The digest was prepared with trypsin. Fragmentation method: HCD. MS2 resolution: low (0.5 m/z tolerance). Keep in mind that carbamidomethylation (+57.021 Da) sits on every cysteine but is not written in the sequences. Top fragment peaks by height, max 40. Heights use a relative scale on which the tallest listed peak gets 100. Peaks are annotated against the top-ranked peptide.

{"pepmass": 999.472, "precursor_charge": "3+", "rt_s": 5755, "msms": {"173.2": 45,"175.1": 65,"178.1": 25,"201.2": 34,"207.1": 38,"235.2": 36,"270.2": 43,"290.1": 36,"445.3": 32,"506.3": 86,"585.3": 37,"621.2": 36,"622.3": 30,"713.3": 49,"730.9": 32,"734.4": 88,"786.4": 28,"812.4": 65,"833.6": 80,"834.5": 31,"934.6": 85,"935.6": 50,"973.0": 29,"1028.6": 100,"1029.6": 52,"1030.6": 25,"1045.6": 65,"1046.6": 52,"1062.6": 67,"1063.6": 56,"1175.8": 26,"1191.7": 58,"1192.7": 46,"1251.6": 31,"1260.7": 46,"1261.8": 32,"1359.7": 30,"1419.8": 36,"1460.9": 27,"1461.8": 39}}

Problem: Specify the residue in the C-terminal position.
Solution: That is arginine (R).

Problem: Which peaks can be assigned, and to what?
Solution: 175.1 [y1], 290.1 [y2], 506.3 [y4], 621.2 [y5], 734.4 [y6], 833.6 [y7], 934.6 [y8], 1062.6 [y9], 1175.8 [y10], 1419.8 [y12], 1260.7 [y22++], 235.2 [b2], 786.4 [b7], 1028.6 [b9], 1191.7 [b10], 1359.7 [b12-H2O], 1460.9 [b13-H2O], 207.1 [a2], 834.5 [y7 M+1], 935.6 [y8 M+1], 1029.6 [b9 M+1], 1063.6 [y9 M+1], 1192.7 [b10 M+1]

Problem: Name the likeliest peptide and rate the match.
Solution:
1. SFLEDHGLEYSVTVEDLQTVLDSEDR - near certain

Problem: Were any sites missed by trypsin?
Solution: None.